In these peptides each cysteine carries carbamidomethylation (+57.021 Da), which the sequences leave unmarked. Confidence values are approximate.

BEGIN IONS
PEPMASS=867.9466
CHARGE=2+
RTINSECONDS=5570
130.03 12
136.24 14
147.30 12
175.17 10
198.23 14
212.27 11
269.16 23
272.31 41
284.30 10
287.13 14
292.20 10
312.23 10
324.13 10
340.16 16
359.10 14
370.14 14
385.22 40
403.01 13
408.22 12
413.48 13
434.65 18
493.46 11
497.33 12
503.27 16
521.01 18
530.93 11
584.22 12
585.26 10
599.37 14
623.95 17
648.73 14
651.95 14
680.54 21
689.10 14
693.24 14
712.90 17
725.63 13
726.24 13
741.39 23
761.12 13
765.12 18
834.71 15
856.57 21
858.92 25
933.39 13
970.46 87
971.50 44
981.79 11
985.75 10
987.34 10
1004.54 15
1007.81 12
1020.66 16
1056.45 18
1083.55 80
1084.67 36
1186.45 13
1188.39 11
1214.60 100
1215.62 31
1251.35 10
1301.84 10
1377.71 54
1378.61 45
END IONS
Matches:
1) AAGSAYMINDAATILPR (confident, 99%)
Modified residues: none
Intensity explained: 55%
Backbone bonds with an ion: 11 of 16
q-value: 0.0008
Measured neutral mass: 1733.879 Da
Cleavage: one end was not made by the enzyme
Residues whose order the peaks leave open: A1-S4, T13-I14
Labelled peaks:
1214.60 y11
970.46 y9
1083.55 y10
1377.71 y12
1378.61 y12 isotope
971.50 y9 isotope
272.31 y2
385.22 y3
1084.67 y10 isotope
1215.62 y11 isotope
858.92 parent-H2O++
741.39 y7
269.16 b4-H2O
856.57 y8
340.16 b5-H2O
503.27 b6-H2O
599.37 y5
287.13 b4
175.17 y1

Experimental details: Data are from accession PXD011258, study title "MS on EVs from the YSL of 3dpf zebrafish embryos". The sample comes from Danio rerio. Conditions of this sample: material: extracellular vesicles. The sample was digested using trypsin. The peptide ions were fragmented by HCD; the mass spectrometer was LTQ Orbitrap. MS2 resolution: low (0.5 m/z tolerance).